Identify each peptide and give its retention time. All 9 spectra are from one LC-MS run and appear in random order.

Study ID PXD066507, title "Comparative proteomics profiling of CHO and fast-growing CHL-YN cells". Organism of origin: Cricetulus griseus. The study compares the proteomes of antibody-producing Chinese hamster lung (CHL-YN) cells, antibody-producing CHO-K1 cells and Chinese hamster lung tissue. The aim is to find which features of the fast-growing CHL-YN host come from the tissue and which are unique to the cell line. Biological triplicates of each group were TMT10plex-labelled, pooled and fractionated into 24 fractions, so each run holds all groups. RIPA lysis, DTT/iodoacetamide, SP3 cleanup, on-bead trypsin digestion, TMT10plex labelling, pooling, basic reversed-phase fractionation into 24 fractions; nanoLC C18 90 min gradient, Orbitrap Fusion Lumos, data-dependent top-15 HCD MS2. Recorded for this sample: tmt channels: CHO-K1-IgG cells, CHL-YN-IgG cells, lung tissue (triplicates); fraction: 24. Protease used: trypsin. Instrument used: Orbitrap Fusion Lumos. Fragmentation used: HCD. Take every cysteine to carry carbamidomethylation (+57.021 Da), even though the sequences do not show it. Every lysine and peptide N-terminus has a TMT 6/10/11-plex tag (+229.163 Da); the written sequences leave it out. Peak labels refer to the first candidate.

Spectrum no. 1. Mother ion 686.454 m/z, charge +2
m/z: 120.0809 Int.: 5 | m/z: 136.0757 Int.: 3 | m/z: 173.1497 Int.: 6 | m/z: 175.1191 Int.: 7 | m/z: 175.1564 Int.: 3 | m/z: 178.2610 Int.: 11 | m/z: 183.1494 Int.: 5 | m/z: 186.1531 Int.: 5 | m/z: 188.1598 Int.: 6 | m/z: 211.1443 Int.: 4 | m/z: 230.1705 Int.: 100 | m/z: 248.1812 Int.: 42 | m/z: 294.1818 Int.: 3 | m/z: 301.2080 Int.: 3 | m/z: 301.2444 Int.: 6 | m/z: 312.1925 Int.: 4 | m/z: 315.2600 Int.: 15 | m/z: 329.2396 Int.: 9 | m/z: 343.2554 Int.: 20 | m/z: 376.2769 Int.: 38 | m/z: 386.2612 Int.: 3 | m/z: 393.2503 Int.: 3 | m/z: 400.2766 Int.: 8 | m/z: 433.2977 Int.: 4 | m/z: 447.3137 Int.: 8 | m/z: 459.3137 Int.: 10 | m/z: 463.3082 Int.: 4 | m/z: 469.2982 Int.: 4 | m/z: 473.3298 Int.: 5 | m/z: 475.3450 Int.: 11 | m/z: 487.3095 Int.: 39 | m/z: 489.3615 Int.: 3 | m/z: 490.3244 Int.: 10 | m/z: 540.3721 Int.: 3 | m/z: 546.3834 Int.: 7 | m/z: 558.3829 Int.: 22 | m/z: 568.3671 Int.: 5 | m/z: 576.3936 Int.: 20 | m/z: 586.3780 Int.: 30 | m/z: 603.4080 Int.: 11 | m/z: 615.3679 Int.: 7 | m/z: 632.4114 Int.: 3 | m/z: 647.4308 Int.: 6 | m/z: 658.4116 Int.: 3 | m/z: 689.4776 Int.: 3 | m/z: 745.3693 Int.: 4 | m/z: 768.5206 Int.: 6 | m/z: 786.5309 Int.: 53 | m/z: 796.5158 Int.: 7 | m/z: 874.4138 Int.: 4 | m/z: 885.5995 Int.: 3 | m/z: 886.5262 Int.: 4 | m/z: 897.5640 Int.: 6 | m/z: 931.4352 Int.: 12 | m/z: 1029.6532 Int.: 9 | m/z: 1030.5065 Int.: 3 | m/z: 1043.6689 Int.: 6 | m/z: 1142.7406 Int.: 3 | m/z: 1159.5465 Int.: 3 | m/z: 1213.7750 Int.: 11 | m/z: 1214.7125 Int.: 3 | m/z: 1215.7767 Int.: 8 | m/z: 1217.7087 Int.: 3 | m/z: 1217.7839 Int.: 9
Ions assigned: y1 376.2769; y2 475.3450; y3 576.3936; y4 689.4776; y5 786.5309; y6 885.5995; y8 1029.6532; b1 343.2554; b2 400.2766; b3 487.3095; b4 586.3780; b6 796.5158; b7 897.5640; y3-H2O 558.3829; y5-H2O 768.5206; b3-H2O 469.2982; b4-H2O 568.3671; a1 315.2600; a3 459.3137; internal-PI-CO 183.1494; internal-PI 211.1443; internal-PIT-H2O 294.1818; internal-PIT 312.1925; whole tag 230.1705
First choice: LGSVPITVK 99%
Elution time: 58.0 minutes

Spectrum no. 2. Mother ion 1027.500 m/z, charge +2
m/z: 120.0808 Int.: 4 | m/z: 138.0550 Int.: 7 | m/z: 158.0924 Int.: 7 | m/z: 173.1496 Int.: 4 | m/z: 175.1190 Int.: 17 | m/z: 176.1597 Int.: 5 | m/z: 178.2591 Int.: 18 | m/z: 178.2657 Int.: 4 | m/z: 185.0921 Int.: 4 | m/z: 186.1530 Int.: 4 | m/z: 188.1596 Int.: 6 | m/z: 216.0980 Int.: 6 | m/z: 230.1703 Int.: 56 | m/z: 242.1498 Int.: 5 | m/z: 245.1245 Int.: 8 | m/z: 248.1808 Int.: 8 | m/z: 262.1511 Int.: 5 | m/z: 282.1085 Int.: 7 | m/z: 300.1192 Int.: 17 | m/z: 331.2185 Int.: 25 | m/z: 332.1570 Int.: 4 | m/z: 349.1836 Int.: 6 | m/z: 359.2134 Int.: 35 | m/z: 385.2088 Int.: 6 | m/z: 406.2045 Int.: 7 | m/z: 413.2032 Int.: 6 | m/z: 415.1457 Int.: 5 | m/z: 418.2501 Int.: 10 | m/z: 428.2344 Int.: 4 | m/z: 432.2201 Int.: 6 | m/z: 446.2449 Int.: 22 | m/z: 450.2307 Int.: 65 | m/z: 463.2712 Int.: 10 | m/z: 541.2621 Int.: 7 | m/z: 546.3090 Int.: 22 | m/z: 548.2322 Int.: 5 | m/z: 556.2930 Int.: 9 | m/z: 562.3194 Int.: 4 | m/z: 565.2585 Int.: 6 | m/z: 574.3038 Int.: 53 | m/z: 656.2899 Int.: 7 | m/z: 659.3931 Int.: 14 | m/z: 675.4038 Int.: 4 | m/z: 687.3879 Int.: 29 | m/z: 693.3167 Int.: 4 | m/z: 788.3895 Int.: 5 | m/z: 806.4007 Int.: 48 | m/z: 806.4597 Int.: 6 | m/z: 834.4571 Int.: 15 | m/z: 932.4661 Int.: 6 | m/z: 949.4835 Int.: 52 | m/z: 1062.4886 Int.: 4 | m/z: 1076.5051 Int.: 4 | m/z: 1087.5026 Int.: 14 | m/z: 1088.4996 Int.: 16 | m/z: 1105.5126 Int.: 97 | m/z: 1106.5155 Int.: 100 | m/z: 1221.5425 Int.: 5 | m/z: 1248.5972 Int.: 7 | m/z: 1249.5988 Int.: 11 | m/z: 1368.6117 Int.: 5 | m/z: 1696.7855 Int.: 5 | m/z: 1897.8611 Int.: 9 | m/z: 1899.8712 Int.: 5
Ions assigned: y1 175.1190; y2 262.1511; y3 349.1836; y4 450.2307; y5 565.2585; y6 693.3167; y7 806.4007; y10 1105.5126; b1 359.2134; b2 446.2449; b3 574.3038; b4 687.3879; b5 834.4571; b6 949.4835; b9 1248.5972; y1-NH3 158.0924; y2-NH3 245.1245; y3-NH3 332.1570; y4-H2O 432.2201; y5-NH3 548.2322; y7-H2O 788.3895; y10-H2O 1087.5026; b2-H2O 428.2344; b3-H2O 556.2930; a1 331.2185; a2 418.2501; a3 546.3090; a4 659.3931; a5 806.4597; internal-PS 185.0921; internal-SQ 216.0980; internal-QL 242.1498; internal-DPS-H2O 282.1085; internal-DPS 300.1192; internal-PSDL 413.2032; internal-DPSD 415.1457; internal-PSDLQ 541.2621; internal-PSDLQD 656.2899; imm(F) 120.0808; whole tag 230.1703; y10-H2O isotope 1088.4996; y10 isotope 1106.5155
First choice: ESQLFDPSDLQDTSSR 99%
Elution time: 57.4 minutes

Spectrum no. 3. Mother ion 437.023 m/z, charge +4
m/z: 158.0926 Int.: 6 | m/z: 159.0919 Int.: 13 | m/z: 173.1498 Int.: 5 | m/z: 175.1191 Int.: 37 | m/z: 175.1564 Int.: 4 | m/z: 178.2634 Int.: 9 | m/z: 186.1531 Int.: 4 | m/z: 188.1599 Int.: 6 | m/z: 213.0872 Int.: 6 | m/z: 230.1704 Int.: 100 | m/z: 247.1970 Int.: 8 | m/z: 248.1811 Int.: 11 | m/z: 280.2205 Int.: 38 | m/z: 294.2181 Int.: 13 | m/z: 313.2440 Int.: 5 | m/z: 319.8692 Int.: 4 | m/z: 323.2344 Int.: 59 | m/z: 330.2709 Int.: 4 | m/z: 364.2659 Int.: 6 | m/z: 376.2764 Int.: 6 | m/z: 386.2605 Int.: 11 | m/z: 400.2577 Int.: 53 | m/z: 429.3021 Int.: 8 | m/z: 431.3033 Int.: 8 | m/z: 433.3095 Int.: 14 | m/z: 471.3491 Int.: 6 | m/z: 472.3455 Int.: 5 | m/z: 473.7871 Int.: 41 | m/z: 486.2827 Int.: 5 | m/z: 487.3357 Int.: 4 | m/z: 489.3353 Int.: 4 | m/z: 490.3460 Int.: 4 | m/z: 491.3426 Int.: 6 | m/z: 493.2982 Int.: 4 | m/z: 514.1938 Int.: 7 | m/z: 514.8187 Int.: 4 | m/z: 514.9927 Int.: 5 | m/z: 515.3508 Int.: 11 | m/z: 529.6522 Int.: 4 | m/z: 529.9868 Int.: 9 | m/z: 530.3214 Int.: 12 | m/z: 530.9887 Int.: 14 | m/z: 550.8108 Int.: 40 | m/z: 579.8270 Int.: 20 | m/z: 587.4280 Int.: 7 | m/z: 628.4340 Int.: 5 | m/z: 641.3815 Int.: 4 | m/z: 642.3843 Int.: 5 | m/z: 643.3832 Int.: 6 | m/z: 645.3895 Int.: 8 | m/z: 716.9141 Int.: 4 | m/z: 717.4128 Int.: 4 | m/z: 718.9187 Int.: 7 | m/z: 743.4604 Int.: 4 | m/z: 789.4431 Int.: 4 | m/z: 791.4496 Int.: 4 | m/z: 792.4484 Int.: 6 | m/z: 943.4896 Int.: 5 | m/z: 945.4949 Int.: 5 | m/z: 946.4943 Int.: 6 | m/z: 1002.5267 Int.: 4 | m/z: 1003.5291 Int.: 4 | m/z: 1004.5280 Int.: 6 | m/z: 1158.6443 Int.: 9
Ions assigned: y1 175.1191; y3 2+ 323.2344; y5 2+ 473.7871; y7 1158.6443; y7 2+ 579.8270; b1 587.4280; b1 2+ 294.2181; b3 2+ 400.2577; b4 2+ 493.2982; b5 2+ 550.8108; y1-NH3 158.0926; y2-NH3 515.3508; y3-NH3 628.4340; y4-NH3 743.4604; internal-PD 213.0872; internal-LK 471.3491; internal-PDWD 514.1938; imm(W) 159.0919; whole tag 230.1704
First choice: KPDWDLKR 99%
Elution time: 45.3 minutes

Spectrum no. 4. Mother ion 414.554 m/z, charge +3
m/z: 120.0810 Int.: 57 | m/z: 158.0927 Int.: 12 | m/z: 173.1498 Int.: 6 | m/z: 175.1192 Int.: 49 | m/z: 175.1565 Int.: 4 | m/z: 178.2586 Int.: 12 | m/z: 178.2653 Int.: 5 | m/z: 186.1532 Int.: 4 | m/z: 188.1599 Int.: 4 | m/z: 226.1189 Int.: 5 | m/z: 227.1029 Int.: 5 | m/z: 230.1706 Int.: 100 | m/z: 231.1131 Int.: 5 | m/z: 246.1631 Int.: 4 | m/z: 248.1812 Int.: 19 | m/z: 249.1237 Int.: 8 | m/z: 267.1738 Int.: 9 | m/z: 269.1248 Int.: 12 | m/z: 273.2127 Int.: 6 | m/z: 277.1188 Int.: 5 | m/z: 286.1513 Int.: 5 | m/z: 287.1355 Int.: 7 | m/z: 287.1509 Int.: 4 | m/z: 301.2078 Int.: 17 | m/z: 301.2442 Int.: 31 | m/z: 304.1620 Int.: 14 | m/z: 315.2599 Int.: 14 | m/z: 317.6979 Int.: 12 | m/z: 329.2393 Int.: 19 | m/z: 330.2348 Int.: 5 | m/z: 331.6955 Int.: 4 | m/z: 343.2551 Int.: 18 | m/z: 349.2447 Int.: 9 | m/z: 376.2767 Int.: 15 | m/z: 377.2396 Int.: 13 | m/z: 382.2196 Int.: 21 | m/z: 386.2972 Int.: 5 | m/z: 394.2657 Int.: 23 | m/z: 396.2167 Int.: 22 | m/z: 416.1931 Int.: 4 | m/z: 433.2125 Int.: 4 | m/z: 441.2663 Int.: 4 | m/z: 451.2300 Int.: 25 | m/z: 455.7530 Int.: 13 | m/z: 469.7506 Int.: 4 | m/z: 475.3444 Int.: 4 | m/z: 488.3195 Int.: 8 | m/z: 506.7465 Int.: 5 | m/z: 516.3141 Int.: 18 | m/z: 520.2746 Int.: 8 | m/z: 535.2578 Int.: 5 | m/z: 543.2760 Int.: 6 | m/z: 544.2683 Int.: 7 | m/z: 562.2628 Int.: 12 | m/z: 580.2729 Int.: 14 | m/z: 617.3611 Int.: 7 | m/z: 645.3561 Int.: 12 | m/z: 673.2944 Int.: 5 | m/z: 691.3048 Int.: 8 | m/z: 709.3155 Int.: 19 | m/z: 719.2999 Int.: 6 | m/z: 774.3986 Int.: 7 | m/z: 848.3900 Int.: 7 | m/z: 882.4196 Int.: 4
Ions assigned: y1 175.1192; y2 304.1620; y3 451.2300; y3 2+ 226.1189; y4 580.2729; y5 709.3155; y6 2+ 433.2125; b1 377.2396; b2 2+ 267.1738; b3 2+ 331.6955; b4 2+ 396.2167; b5 2+ 469.7506; y1-NH3 158.0927; y2-H2O 286.1513; y2-NH3 287.1355; y4-H2O 562.2628; y5-H2O 691.3048; y6-NH3 848.3900; b2-NH3 516.3141; b3-NH3 645.3561; b4-NH3 774.3986; a1 349.2447; internal-EF-CO 249.1237; internal-EF 277.1188; imm(F) 120.0810; whole tag 230.1706
First choice: FREEFER 99%
Elution time: 40.8 minutes

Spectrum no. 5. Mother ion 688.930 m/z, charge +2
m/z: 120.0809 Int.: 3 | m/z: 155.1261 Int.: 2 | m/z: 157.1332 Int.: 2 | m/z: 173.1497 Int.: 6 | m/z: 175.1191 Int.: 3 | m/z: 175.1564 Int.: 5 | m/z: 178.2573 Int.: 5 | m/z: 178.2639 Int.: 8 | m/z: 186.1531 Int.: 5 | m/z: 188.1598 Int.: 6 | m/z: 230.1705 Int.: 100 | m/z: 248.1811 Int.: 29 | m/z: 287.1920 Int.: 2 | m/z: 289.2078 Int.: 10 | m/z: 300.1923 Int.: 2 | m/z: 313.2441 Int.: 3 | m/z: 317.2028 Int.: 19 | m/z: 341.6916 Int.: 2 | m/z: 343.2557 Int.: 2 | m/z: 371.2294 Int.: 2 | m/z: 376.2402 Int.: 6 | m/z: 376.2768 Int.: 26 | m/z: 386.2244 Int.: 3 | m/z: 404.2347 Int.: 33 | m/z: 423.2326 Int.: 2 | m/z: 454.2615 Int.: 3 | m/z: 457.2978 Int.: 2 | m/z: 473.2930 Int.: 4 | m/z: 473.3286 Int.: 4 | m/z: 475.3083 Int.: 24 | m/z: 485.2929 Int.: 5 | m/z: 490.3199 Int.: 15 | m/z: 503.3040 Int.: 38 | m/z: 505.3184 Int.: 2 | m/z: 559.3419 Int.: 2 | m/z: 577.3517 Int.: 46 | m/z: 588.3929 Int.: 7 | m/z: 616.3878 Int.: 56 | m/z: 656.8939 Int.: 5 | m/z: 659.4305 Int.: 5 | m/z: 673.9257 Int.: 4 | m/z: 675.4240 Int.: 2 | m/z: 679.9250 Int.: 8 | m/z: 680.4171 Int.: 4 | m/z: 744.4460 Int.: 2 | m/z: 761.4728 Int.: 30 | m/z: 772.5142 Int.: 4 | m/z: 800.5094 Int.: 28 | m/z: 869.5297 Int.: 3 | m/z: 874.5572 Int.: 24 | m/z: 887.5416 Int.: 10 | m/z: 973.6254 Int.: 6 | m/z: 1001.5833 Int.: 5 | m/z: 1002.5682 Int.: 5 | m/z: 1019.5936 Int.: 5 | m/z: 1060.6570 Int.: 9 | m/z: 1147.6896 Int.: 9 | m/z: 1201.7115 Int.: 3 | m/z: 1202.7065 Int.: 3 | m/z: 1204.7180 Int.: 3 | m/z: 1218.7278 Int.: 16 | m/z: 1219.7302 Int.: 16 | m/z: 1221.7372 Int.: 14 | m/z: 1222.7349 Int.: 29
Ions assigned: y1 376.2768; y2 490.3199; y3 577.3517; y5 761.4728; y6 874.5572; y7 973.6254; y8 1060.6570; b1 317.2028; b2 404.2347; b3 503.3040; b4 616.3878; b6 800.5094; b7 887.5416; b8 1001.5833; y2-NH3 473.2930; y3-H2O 559.3419; y5-NH3 744.4460; b2-H2O 386.2244; b3-H2O 485.2929; b7-H2O 869.5297; a1 289.2078; a2 376.2402; a3 475.3083; a4 588.3929; a6 772.5142; precursor-H2O 2+ 679.9250; precursor-NH3 2+ 680.4171; internal-SVL 300.1923; internal-SVLA 371.2294; whole tag 230.1705
First choice: SSVLAISNK 99%
Elution time: 50.2 minutes

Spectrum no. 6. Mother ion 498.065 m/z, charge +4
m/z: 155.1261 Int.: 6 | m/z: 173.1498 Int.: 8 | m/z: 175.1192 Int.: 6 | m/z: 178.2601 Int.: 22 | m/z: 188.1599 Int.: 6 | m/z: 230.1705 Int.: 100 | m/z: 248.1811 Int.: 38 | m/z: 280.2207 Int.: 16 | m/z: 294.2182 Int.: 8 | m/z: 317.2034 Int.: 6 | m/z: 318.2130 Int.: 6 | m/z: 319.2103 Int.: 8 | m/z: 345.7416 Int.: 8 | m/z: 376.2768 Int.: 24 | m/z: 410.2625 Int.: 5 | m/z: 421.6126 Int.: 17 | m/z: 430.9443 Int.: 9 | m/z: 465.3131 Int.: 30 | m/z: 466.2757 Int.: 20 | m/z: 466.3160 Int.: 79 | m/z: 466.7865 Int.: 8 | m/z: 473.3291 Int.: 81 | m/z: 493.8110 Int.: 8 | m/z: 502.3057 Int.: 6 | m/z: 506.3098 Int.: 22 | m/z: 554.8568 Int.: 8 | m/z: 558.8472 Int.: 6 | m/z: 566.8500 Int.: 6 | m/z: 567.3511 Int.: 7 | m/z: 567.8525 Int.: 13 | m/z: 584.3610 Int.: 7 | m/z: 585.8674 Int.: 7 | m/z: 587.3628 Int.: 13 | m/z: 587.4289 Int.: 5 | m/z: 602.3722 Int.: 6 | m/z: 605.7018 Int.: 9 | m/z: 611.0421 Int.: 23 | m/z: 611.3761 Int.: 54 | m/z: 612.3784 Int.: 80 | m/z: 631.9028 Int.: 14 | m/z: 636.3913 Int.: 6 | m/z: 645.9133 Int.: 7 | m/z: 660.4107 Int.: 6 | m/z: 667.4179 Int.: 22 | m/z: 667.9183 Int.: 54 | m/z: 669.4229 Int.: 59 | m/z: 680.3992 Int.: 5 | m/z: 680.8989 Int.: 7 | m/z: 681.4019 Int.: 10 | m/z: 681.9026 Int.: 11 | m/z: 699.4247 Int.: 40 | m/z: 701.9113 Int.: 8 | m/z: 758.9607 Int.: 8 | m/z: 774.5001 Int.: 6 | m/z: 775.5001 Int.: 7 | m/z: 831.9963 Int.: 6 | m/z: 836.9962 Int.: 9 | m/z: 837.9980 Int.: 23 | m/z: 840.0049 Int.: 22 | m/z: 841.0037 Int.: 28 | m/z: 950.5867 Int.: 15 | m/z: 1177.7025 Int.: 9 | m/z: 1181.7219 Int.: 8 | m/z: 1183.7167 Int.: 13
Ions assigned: y1 376.2768; y2 473.3291; y3 602.3722; y4 699.4247; y6 2+ 585.8674; y7 2+ 636.3913; y8 2+ 701.9113; b1 587.4289; b1 2+ 294.2182; b3 2+ 410.2625; b5 2+ 645.9133; b5 3+ 430.9443; b7 2+ 758.9607; b7 3+ 506.3098; y3-H2O 584.3610; precursor-NH3 4+ 493.8110; whole tag 230.1705
First choice: KMTNKPEPK 99%
Elution time: 31.9 minutes

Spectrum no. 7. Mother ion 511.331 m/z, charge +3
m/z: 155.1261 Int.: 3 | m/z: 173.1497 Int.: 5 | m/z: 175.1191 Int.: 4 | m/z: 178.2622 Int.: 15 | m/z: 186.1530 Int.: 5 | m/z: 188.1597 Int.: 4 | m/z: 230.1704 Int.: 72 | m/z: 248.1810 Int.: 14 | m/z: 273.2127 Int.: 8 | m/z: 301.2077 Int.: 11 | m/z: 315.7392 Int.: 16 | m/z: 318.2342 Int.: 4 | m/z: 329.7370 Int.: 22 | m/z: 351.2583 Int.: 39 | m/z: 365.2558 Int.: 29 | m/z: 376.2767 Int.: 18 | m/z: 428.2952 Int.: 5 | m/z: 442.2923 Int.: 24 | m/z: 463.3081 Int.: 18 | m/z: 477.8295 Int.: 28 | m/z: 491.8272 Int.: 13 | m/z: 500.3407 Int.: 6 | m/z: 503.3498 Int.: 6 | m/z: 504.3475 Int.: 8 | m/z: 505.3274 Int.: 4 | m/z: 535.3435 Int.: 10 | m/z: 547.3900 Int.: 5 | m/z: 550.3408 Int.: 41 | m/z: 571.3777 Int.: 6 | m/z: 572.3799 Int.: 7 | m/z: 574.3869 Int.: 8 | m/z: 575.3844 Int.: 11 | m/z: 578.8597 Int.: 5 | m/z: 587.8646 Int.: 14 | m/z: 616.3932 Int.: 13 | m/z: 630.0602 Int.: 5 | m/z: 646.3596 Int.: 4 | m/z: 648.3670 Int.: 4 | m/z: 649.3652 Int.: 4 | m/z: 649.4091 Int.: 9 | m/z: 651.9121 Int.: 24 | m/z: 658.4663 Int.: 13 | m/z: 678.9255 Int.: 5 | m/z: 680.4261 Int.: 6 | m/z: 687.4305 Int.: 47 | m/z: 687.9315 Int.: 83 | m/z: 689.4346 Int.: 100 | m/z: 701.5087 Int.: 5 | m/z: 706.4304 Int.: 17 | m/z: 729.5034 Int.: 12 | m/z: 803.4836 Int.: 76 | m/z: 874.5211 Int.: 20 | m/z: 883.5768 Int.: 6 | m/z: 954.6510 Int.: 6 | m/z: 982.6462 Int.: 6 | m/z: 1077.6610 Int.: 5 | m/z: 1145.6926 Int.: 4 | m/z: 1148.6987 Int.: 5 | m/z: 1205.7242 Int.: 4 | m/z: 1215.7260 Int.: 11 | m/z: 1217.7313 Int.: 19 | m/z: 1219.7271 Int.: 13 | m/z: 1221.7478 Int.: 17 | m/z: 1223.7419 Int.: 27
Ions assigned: y1 376.2767; y2 463.3081; y3 550.3408; y4 649.4091; y5 706.4304; y6 803.4836; y7 874.5211; y8 2+ 616.3932; b1 301.2077; b2 658.4663; b2 2+ 329.7370; b3 729.5034; b3 2+ 365.2558; b5 883.5768; b5 2+ 442.2923; b6 982.6462; b6 2+ 491.8272; b7 2+ 535.3435; b8 2+ 578.8597; a1 273.2127; a3 701.5087; a6 954.6510; precursor-H2O 3+ 505.3274; whole tag 230.1704
First choice: AKAPGVSSK 99%
Elution time: 29.4 minutes

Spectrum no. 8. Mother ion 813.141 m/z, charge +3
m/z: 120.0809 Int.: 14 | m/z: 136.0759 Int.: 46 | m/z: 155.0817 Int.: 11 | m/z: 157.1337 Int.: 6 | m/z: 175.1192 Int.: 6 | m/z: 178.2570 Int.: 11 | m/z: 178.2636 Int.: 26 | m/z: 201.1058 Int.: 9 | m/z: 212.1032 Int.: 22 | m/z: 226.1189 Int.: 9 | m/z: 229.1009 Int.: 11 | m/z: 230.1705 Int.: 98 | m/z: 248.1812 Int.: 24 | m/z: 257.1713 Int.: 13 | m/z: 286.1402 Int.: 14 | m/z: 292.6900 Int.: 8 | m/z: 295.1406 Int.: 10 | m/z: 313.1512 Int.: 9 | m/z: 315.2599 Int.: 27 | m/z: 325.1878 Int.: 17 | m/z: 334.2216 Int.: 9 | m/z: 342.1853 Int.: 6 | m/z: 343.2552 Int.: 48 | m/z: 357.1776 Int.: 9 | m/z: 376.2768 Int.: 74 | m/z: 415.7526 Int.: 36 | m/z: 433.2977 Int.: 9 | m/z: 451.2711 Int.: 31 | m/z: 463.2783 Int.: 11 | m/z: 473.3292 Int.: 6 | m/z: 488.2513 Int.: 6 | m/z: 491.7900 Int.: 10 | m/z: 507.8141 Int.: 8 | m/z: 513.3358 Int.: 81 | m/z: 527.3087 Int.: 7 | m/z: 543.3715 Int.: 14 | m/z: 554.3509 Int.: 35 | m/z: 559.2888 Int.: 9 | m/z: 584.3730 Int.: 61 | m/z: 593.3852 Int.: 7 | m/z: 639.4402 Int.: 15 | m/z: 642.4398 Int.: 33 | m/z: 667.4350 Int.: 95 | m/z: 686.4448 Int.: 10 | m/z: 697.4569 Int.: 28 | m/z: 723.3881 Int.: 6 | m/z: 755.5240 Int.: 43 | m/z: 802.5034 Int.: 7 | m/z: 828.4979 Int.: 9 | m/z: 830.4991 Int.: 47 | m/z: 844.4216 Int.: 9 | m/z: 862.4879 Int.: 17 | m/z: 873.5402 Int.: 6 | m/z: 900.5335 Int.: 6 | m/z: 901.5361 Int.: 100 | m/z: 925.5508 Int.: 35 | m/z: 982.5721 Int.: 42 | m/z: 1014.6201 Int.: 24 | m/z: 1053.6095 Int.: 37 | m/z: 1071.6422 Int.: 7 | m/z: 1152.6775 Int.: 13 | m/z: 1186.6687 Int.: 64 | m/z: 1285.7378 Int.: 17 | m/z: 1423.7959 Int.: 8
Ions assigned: y1 376.2768; y2 513.3358; y2 2+ 257.1713; y3 584.3730; y3 2+ 292.6900; y4 697.4569; y5 828.4979; y6 925.5508; y6 2+ 463.2783; y7 982.5721; y7 2+ 491.7900; y8 1053.6095; y8 2+ 527.3087; y9 1152.6775; y12 1423.7959; b1 343.2552; b3 554.3509; b4 667.4350; b5 830.4991; b6 901.5361; b7 1014.6201; b8 1071.6422; b9 1186.6687; b10 1285.7378; a1 315.2599; a4 639.4402; a5 802.5034; a6 873.5402; internal-GP 155.0817; internal-PM-CO 201.1058; internal-PN 212.1032; internal-AGP 226.1189; internal-PM 229.1009; internal-IGD 286.1402; internal-PNI 325.1878; internal-PML 342.1853; internal-AIGD 357.1776; internal-PNIY 488.2513; internal-PNIYA 559.2888; imm(Y) 136.0759; whole tag 230.1705
First choice: IPNIYAIGDVVAGPMLAHK 99%
Elution time: 76.0 minutes

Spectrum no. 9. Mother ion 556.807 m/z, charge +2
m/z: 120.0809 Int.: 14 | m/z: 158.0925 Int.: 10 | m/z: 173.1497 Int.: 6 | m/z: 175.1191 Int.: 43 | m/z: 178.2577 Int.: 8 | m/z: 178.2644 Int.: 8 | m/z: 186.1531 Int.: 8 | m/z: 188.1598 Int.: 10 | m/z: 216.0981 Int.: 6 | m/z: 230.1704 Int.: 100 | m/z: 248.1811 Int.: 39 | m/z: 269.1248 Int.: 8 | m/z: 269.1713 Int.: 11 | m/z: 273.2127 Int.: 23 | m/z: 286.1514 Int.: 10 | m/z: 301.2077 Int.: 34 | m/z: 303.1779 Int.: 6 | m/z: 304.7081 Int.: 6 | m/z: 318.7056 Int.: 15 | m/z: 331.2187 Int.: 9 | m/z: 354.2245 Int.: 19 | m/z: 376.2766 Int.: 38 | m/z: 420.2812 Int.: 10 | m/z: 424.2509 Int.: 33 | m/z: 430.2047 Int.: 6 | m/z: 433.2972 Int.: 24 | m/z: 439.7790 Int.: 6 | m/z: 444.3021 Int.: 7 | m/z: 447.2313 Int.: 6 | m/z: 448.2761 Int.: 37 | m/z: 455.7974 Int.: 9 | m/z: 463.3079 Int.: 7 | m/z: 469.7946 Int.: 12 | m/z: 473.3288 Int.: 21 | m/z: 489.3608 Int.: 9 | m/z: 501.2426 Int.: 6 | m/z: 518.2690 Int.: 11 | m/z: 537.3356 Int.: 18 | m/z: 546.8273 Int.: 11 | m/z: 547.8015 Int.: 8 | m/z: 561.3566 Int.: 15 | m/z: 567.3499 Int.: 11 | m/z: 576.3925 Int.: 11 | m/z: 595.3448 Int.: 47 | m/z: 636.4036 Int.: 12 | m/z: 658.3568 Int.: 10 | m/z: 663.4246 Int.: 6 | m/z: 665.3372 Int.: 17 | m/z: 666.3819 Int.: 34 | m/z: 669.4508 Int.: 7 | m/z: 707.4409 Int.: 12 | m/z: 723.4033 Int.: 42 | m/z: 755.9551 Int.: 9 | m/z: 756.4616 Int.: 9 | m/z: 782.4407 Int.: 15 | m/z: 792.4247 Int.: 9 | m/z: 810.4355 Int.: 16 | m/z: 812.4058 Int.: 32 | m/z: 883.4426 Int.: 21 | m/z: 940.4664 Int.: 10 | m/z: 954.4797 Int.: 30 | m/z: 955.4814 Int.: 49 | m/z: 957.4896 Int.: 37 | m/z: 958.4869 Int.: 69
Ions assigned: y1 175.1191; y2 303.1779; y4 447.2313; y5 518.2690; y6 665.3372; y7 812.4058; b1 301.2077; b2 448.2761; b3 595.3448; b4 666.3819; b5 723.4033; b6 810.4355; y1-NH3 158.0925; y2-NH3 286.1514; y4-NH3 430.2047; y5-NH3 501.2426; b6-H2O 792.4247; a1 273.2127; a2 420.2812; a3 567.3499; a6 782.4407; precursor-H2O 2+ 547.8015; internal-AGS 216.0981; imm(F) 120.0809; whole tag 230.1704
First choice: AFFAGSQR 99%
Elution time: 47.1 minutes